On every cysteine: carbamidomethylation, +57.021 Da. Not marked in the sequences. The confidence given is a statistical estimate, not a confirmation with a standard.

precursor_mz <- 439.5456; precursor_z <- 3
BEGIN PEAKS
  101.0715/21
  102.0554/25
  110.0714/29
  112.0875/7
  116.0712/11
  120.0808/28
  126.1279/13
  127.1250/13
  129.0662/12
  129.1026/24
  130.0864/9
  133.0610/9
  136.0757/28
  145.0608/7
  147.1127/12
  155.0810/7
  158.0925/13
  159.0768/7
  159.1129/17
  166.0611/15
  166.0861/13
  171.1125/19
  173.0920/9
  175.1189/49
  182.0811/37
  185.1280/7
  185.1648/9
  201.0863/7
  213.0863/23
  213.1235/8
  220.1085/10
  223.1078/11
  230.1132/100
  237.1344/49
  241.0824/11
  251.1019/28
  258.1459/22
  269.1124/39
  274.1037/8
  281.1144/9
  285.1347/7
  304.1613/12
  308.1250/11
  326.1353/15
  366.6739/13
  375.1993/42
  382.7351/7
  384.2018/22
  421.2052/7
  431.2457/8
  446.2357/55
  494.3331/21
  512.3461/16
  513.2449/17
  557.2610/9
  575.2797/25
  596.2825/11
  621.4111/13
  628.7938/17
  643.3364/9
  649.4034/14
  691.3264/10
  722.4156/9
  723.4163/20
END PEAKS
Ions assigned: 175.12 (y1 +R); 304.16 (y2 +E); 375.20 (y3 +A); 446.24 (y4 +A); 575.28 (y5 +E); 237.13 (b2 +VH); 384.20 (b3 +F); 513.24 (b4 +E); 158.09 (y1-NH3); 596.28 (b5-H2O); 101.07 (immonium Q); 102.06 (immonium E); 110.07 (immonium H); 112.09 (immonium R-NH3); 120.08 (immonium F)
Candidates, best first:
* VHFETQEAAER	high
PTMs: none
Chemical formula: C56H85N17O20
Calculated mass: 1315.6157 Da
Bond coverage: 8 of 10
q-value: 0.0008
Protein match: Polyadenylate-binding protein 1 (PABPC1, P11940)
Taxon: Homo sapiens
Precursor neutral mass: 1315.615 Da

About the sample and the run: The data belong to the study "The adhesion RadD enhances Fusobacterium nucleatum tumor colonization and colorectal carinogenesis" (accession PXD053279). The origin of the sample is Homo sapiens. Cleaved with trypsin. Mass spectrometer Q Exactive HF, fragmentation HCD.